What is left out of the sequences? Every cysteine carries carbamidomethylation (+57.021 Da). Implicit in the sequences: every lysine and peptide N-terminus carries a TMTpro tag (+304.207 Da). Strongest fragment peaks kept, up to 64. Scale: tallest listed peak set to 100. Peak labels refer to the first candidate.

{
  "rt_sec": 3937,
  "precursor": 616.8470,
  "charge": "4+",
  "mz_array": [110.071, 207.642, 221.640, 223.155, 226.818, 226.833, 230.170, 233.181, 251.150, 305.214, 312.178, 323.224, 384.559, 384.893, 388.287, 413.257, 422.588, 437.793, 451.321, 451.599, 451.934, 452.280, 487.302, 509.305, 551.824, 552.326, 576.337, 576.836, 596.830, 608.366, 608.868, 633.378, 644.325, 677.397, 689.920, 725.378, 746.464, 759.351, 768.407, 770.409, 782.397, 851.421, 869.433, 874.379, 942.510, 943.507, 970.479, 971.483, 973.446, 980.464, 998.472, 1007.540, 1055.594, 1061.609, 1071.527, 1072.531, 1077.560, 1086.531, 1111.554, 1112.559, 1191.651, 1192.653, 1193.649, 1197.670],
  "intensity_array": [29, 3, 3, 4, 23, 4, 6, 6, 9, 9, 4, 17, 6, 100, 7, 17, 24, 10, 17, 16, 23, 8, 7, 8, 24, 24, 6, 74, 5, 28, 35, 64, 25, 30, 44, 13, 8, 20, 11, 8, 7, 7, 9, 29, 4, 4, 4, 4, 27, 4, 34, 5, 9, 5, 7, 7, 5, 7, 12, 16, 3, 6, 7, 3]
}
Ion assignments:
b(4)+++	384.89
b(4)++	576.84
b(5)++	633.38
b(6)++	689.92
imm H	110.07
y(7)+	874.38
y(8)+	973.45
y(5)+	644.33
b(5)+++	422.59
y(6)+	759.35
b(2)++	437.79
whole tag	305.21
b(7)++	746.46
y(9)+	1086.53
y(2)+	312.18
b(1)++	221.64
Plausible peptides:
  HKYDLLIVDDGFQHR: 99%
Modified residues: only the fixed ones; Mass error: +2.8 ppm; Share of listed intensity explained: 47%; Cleavages seen: 10 of 14; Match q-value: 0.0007; Organism: Bdellovibrio bacteriovorus; Measured neutral mass: 2463.359 Da; Order not fixed by the main ion series: Y3-D4, G11-Q13, H14-R15

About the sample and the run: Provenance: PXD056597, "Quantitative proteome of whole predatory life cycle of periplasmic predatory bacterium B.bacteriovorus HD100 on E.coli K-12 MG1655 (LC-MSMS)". The material is from Bdellovibrio bacteriovorus HD100. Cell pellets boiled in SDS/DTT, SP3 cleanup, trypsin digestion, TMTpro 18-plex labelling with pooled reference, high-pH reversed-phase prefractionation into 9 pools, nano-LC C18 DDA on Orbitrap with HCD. Sample conditions: strain: HD100 and K-12 MG1655; material: cell pellet; genotype: wild type; medium: Ca/HEPES buffer. Proteins were subjected to digestion with trypsin. MS/MS acquired on Orbitrap Fusion Lumos.